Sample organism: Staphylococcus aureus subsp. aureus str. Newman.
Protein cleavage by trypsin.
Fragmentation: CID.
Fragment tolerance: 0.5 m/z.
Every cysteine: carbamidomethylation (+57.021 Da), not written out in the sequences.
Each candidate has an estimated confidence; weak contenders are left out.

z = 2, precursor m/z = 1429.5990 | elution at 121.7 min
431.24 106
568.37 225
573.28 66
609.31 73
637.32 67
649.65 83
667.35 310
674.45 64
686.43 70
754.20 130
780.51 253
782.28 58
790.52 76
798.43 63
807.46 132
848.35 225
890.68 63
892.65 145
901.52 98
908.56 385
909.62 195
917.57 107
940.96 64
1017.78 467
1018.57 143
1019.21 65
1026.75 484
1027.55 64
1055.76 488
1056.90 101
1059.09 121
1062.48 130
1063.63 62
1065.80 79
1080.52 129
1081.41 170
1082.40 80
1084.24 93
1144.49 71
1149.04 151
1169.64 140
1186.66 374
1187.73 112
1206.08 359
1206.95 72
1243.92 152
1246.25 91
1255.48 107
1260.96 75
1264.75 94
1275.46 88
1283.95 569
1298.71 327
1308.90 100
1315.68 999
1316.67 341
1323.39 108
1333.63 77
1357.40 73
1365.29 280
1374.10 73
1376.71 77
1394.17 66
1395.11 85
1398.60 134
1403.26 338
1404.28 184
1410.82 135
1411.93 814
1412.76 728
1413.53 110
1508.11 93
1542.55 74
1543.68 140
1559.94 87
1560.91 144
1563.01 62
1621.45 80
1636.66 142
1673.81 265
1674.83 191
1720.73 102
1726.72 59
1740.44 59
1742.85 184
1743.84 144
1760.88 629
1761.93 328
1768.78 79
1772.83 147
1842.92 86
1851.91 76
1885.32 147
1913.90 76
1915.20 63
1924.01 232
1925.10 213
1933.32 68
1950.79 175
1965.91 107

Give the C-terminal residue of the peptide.
The residue is arginine (R).

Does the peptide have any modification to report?
Yes. Present: a heavy SILAC label on R23.

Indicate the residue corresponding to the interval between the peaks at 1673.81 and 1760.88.
Spacing 87.07 -> serine (S), residue mass 87.03.

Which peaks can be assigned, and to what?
{"y3 or b4-H2O": 431.24, "y4": 568.37, "y5": 667.35, "b6-H2O": 674.45, "y6": 780.51, "b7-NH3": 790.52, "b7": 807.46, "y7-H2O": 890.68, "y7": 908.56, "y7 iso1": 909.62, "b8-H2O": 917.57, "y16²⁺": 1026.75, "y8": 1055.76, "y8 iso1": 1056.90, "b9-H2O": 1080.52, "b9-NH3": 1081.41, "b9-NH3 iso1": 1082.40, "y17²⁺": 1084.24, "y9-NH3": 1169.64, "y9": 1186.66, "y9 iso1": 1187.73, "y20-H2O²⁺": 1246.25, "y21²⁺": 1283.95, "y10-NH3": 1298.71, "y10": 1315.68, "y10 iso1": 1316.67, "y22²⁺": 1365.29, "b13": 1543.68, "y13": 1673.81, "y13 iso1": 1674.83, "y14-H2O": 1742.85, "y14": 1760.88, "y14 iso1": 1761.93, "y15": 1924.01, "y15 iso1": 1925.10, "b16": 1950.79}

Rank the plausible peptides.
EYGVNEDQYSNEDEMFQLVHDMR(+10.01) (99%)

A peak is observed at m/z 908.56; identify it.
The ion y7 accounts for m/z 908.56: the last 7 residues (QLVHDMR), charge 1+.